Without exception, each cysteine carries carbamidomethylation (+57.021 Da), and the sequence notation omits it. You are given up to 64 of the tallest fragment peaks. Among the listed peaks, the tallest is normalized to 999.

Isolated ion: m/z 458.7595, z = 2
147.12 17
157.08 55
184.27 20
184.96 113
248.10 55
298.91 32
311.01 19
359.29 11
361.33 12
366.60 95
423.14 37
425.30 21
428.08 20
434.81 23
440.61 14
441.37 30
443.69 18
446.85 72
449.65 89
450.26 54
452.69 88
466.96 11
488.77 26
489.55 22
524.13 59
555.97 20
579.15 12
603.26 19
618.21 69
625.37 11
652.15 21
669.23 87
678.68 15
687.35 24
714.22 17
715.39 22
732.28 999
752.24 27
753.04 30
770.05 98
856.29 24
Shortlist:
- AINEQLTK [0.99]
Calculated mass: 915.5025 Da; Intensity explained: 73%; From protein: Restriction endonuclease type I HsdR N-terminal domain-containing protein (C8U37_10572, A0A2T5IMY4); Location: 86-93; Organism: Trichococcus patagoniensis
Peak assignments: a2 (157.08) | b2 (184.96) | y2 (248.10) | b3 (298.91) | y6(2+) (366.60) | y7(2+) (423.14) | b4 (428.08) | precursor-18(2+) (449.65) | b5 (555.97) | y5 (618.21) | b6-17 (652.15) | b6 (669.23) | y6-17 (715.39) | y6 (732.28) | b7-18 (752.24) | b7 (770.05)

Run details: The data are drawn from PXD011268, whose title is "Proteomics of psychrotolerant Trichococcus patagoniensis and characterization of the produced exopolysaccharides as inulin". The sample is from Trichococcus patagoniensis. Sample conditions: strain: DSM 18806T; material: cells; treatment: growth at 0 °C; extract: French press lysate, in-gel tryptic digest; fraction: gel slice c. Protease: trypsin. Run on LTQ Orbitrap, fragmented with CID. The fragment scans are low resolution (about ±0.5 m/z).